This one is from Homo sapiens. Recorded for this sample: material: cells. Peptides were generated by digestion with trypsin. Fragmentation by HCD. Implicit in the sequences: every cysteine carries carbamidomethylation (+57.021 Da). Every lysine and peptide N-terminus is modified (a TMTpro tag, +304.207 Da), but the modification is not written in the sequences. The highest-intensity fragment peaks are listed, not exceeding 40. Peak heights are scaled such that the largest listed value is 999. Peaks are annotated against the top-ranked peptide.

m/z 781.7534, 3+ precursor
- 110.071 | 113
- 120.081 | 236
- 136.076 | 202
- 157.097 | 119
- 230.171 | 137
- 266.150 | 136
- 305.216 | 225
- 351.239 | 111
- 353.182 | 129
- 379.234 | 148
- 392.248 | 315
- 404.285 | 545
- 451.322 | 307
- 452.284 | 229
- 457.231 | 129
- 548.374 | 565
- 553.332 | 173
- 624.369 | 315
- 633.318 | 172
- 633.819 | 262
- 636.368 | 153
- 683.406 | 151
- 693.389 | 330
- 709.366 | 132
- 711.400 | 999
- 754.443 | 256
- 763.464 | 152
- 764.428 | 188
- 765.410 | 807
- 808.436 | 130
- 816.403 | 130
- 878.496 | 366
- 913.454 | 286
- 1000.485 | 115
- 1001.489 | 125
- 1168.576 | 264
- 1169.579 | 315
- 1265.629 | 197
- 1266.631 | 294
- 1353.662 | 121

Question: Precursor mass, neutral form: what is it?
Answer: Applying (m/z − 1.00728) × 3 yields 2342.238 Da.

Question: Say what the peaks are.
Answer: [(816.403, "y(7)"), (913.454, "y(8) +P"), (457.231, "y(8)^2+"), (1000.485, "y(9) +S"), (1168.576, "y(11) +PA"), (1265.629, "y(12) +P"), (633.318, "y(12)^2+"), (392.248, "b(1) +S"), (636.368, "b(3) +PF"), (765.410, "b(4) +E"), (878.496, "b(5) +I"), (266.150, "internal PPA"), (353.182, "internal SPPA"), (120.081, "F immonium"), (305.216, "cleaved tag"), (633.819, "y(12)^2+ isotope"), (1001.489, "y(9) isotope"), (1169.579, "y(11) isotope"), (1266.631, "y(12) isotope")]

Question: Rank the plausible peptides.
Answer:
1) SPFEIISPPASPPEMVGQR - 99%

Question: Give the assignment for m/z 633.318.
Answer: m/z 633.318 is identified as y(12)^2+, representing the last 12 residues (PPASPPEMVGQR), charge 2+.

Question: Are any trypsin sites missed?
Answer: Zero.

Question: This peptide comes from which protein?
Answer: Microtubule-associated protein 1A (MAP1A, P78559), residues 1791 to 1809.

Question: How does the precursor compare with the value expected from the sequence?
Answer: That is an error of +5.1 ppm, since the calculated m/z is 781.7494.